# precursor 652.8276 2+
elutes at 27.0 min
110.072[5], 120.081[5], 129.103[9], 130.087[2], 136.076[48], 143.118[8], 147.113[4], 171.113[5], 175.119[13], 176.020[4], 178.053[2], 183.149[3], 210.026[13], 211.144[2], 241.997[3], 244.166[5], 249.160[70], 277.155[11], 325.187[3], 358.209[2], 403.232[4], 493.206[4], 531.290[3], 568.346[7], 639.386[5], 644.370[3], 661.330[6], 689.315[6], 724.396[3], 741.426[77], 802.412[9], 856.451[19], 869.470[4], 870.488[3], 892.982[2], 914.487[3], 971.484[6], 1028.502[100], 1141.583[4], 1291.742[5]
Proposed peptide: YIGDDPLQLDR
Match probability: 0.99
Monoisotopic mass: 1303.6408 Da
Precursor error: -0.1 ppm
Share of listed intensity explained: 74%
Bond coverage: 9 of 10
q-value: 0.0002
Protein: Tubulin beta chain (ACA1_376740, L8HGD1)
Species: Acanthamoeba castellanii
Neutral mass: 1303.641 Da
Assignments: y1 (175.119), y3 (403.232), y4 (531.290), y5 (644.370), y6 (741.426), y7 (856.451), y8 (971.484), y9 (1028.502), y10 (1141.583), b2 (277.155), y6-NH3 (724.396), a2 (249.160), internal-PL-CO (183.149), internal-PL (211.144), imm(Y) (136.076)
Probably mixed in: VAPEEHPVILTEAPLNPK, charge 3, m/z 652.03; its peaks: y1 (147.113), b2 (171.113), y2 (244.166), y3 (358.209), y5 (568.346), y6 (639.386), y8 (869.470)

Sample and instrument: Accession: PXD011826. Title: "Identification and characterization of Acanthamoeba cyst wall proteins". Species sampled: Acanthamoeba castellanii str. Neff. Conditions of this sample: strain: Neff; material: purified mature cyst walls. The digesting enzyme was trypsin.